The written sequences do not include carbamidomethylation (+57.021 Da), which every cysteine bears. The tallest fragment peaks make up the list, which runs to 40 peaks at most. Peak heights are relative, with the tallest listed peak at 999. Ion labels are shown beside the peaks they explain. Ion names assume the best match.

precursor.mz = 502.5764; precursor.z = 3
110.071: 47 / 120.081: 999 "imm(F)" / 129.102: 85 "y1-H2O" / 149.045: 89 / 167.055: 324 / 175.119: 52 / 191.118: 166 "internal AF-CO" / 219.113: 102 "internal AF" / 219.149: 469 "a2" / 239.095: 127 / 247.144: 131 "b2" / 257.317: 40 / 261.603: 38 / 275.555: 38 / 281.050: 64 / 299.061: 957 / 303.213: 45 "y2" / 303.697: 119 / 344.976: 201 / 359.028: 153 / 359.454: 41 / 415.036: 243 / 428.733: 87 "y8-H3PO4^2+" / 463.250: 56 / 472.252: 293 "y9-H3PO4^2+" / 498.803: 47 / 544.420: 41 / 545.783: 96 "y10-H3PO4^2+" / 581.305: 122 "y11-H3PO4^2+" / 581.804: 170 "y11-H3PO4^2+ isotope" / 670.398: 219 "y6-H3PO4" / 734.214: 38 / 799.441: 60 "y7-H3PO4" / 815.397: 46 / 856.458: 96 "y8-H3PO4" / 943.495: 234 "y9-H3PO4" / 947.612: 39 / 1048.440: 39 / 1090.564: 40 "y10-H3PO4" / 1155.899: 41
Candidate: FVAFSGEGQS[Phospho]LRK [0.99]
Mods: phosphorylation on S10
Chemical formula: C64H101N18O22P
Mass error: -0.1 ppm
Share of listed intensity explained: 54%
Protein match: Ubiquitin recognition factor in ER-associated degradation protein 1 (UFD1, Q92890)
Residues: 290-302
Measured neutral mass: 1504.707 Da

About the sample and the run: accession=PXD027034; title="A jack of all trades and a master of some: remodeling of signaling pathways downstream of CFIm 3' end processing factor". In terms of species, the sample is from Homo sapiens. Conditions of this sample: material: cultured cells (cell line). Spectra from Q Exactive HF.